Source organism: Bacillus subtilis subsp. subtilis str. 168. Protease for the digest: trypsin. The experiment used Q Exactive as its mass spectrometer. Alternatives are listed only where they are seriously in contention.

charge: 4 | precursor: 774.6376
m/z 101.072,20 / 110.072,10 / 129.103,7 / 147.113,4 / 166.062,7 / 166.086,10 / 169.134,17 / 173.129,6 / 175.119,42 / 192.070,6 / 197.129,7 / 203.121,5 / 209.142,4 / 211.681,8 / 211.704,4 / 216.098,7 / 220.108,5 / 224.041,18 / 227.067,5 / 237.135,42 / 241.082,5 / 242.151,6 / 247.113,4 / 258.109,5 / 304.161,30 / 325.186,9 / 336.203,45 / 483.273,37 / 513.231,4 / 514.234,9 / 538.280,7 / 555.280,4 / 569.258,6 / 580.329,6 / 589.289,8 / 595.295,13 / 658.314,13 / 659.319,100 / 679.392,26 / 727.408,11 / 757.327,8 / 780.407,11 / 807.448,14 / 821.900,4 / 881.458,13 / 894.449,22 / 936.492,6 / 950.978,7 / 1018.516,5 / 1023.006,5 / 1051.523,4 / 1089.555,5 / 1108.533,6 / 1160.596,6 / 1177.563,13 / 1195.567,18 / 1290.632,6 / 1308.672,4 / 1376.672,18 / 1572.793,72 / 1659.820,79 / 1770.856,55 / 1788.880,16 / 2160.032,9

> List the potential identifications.
VHVFPVQEDGSLQSPVSEAAHTGKGPHER
Match confidence: very strong

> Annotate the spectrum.
175.119: y1 | 304.161: y2 | 538.280: y4 | 595.295: y5 | 780.407: y7 | 881.458: y8 | 1018.516: y9 | 1089.555: y10 | 1160.596: y11 | 1376.672: y13 | 1572.793: y15 | 1659.820: y16 | 894.449: y17^2 | 950.978: y18^2 | 1023.006: y20^2 | 2160.032: y21 | 237.135: b2 | 336.203: b3 | 483.273: b4 | 580.329: b5 | 679.392: b6 | 807.448: b7 | 936.492: b8 | 1051.523: b9 | 1108.533: b10 | 1195.567: b11 | 1308.672: b12 | 821.900: y16-NH3^2 | 1770.856: y17-NH3 | 1177.563: b11-H2O | 589.289: b11-H2O^2 | 1290.632: b12-H2O | 1788.880: b17-H2O | 209.142: a2 | 169.134: internal PV-CO | 197.129: internal PV | 216.098: internal QS | 242.151: internal LQ | 258.109: internal QE | 325.186: internal PVQ | 555.280: internal PVSEAA | 569.258: internal PVQED | 101.072: immonium Q | 110.072: immonium H

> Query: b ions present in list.
b2, b3, b4, b5, b6, b7, b8, b9, b10, b11 and b12.